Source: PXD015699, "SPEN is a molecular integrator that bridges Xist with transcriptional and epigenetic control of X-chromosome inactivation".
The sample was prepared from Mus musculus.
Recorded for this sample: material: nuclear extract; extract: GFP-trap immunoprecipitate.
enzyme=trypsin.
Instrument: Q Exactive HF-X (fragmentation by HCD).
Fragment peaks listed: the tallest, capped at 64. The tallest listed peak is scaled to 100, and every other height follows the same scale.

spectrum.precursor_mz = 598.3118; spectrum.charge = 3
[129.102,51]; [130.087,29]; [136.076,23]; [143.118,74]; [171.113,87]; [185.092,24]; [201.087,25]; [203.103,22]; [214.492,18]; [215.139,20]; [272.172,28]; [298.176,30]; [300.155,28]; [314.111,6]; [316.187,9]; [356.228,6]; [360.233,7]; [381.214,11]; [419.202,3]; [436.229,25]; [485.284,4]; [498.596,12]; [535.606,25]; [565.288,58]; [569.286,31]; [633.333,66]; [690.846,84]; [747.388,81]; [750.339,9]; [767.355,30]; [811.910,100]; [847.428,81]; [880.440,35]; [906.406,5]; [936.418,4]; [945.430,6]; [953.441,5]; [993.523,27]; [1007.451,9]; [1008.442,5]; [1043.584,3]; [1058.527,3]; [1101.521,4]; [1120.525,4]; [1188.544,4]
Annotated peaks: 143.118 = a2; 171.113 = b2; 201.087 = int(AE); 215.139 = int(IT); 300.155 = b3; 419.202 = y3-17; 436.229 = y3; 498.596 = y12^3; 565.288 = y14^3; 569.286 = y9^2; 633.333 = y10^2; 690.846 = y11^2; 747.388 = y12^2; 811.910 = y13^2; 847.428 = y14^2; 906.406 = y7-17; 1007.451 = y8-17
Top candidate: VAELDKITSERDNFR
Conf.: 0.99
Mods: none
Elemental formula: C76H125N23O27
From protein: Structural maintenance of chromosomes protein 4 (Smc4, Q8CG47)
Residues: 1105-1119
Taxon: Mus musculus
Observed mass: 1791.914 Da
Residues whose order the peaks leave open: I7-D12, N13-R15